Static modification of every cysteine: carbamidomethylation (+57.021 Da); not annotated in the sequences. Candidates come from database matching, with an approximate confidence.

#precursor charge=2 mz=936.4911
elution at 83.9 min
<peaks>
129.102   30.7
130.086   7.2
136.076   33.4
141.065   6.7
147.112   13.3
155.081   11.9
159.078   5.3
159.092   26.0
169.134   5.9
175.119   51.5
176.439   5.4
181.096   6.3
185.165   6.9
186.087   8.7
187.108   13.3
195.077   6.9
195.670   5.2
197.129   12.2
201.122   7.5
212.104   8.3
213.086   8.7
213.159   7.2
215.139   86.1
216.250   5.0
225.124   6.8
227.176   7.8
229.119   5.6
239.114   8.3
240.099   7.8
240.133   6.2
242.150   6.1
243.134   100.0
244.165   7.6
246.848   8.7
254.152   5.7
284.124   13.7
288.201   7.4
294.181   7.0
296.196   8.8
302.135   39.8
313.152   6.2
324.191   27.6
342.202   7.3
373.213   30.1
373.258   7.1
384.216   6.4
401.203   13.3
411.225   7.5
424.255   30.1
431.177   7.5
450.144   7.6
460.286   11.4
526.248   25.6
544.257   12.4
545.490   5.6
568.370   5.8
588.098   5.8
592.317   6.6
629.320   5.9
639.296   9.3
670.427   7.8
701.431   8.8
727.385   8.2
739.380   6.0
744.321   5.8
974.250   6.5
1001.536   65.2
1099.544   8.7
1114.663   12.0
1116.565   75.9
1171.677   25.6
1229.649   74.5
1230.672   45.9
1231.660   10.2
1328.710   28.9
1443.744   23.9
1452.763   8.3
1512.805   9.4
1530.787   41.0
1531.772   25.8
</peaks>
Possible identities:
- EIVSDVIDGNEQLSVVR, confident
Monoisotopic mass: 1870.9636 Da
Mass error: +2.1 ppm
Intensity explained: 57%
Bond coverage: 11 of 16
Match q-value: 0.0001
Measured neutral mass: 1870.968 Da
Annotation:
- b2, 243.13
- a2, 215.14
- y10, 1116.57
- y11, 1229.65
- y9, 1001.54
- y1, 175.12
- y14, 1530.79
- internal VSD, 302.14
- y12, 1328.71
- b3-H2O, 324.19
- b5-H2O, 526.25
- y13, 1443.74
- internal VSD-H2O, 284.12
- internal VSDV, 401.20
- internal VS, 187.11
- b5, 544.26
- y4, 460.29
- y6, 701.43
- y10-NH3, 1099.54
- internal LS, 201.12
- b4-H2O, 411.23
- b3, 342.20
- internal IV, 213.16
- y3, 373.26
- internal IV-CO, 185.17
- b2-H2O, 225.12
- internal QL, 242.15
- internal ID, 229.12

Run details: The sample is from Homo sapiens. Recorded for this sample: strain: RT-112; material: cultured cells; genotype: empty vector control; health: urothelial carcinoma; medium: DMEM GlutaMAX with 10% fetal calf serum. Proteolysis: trypsin. Mass spectrometer: Q Exactive. Fragmentation method: HCD.